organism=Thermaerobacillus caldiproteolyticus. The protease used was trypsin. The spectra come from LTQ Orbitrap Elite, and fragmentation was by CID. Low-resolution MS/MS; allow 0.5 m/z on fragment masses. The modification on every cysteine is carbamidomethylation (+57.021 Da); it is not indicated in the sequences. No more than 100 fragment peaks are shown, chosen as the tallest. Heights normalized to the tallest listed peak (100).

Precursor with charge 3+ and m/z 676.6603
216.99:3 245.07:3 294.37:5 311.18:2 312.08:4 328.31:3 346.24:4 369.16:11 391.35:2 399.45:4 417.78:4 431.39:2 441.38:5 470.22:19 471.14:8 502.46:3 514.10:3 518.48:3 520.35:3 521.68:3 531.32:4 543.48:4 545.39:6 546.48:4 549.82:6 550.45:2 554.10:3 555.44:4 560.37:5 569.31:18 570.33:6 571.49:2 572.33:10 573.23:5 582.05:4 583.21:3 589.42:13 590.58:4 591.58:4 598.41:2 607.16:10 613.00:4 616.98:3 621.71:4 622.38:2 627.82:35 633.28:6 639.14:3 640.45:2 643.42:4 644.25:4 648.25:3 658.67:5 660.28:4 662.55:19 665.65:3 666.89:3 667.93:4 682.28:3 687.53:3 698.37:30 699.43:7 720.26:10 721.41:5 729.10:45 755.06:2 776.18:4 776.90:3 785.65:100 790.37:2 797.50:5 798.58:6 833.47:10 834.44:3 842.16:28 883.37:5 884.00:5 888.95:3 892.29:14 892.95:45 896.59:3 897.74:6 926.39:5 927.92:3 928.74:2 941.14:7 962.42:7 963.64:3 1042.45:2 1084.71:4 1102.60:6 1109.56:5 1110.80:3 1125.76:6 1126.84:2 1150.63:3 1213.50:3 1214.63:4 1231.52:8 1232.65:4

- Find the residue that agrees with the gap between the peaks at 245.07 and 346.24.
  The peaks are 101.17 apart, matching threonine (T) with residue mass 101.05.

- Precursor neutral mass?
  It is 2026.959 Da, since (m/z − 1.00728) × 3 gives that value.

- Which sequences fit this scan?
  FPTIIDENGDEVEVTHGR (99%)

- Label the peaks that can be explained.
  245.07 [b2], 346.24 [b3], 369.16 [y3], 470.22 [y4], 471.14 [y4 isotope], 569.31 [y5], 570.33 [y5 isotope], 572.33 [b5], 589.42 [y16-H2O 3+], 607.16 [y11 2+ or b11-H2O 2+], 627.82 [y17 3+], 662.55 [y12-H2O 2+], 698.37 [y6], 699.43 [y6 isotope], 720.26 [y13-NH3 2+ or y13-H2O 2+], 729.10 [y13 2+], 785.65 [y14 2+], 797.50 [y7], 842.16 [y15 2+], 892.29 [y16 2+], 926.39 [y8], 1231.52 [b11], 1232.65 [b11 isotope]

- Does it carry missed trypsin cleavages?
  No missed sites.